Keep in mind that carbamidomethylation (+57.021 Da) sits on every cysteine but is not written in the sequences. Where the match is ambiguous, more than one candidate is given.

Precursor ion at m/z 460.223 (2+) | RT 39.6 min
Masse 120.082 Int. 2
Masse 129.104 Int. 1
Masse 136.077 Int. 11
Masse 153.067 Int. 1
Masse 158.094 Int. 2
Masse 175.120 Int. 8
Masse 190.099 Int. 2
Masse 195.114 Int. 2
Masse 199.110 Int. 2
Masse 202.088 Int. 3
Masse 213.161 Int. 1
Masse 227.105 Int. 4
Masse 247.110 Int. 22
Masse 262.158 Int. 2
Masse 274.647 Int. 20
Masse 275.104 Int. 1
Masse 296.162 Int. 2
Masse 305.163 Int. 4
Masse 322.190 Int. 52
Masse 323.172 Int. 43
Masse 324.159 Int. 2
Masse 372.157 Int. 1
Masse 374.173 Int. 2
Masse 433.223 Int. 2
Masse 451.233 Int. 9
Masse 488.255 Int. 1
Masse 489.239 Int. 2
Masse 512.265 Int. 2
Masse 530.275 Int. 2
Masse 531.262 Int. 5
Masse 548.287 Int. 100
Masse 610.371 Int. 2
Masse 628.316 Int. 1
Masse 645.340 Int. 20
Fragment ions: [(175.120, "y1"), (322.190, "y2"), (451.233, "y3"), (548.287, "y4"), (274.647, "y4 2+"), (645.340, "y5"), (323.172, "y5 2+"), (275.104, "b2"), (372.157, "b3"), (158.094, "y1-NH3"), (305.163, "y2-NH3"), (433.223, "y3-H2O"), (530.275, "y4-H2O"), (531.262, "y4-NH3"), (628.316, "y5-NH3"), (247.110, "a2"), (195.114, "int PP"), (199.110, "int PE-CO"), (227.105, "int PE"), (324.159, "int PPE"), (374.173, "int PEF"), (120.082, "imm(F)"), (136.077, "imm(Y)")]
Proposed sequence: (pyro)-QYPPEFR
Match confidence: near certain, 99%
Bond coverage: 5 of 6 | Source protein: Tyrosyl-DNA phosphodiesterase 1 (TDP1, Q9NUW8) | Observed mass: 918.431 Da | Stretches of unproven order: Q1-Y2

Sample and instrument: Sampled organism(s): Homo sapiens. Digestion: trypsin. Precursor fragmentation: HCD.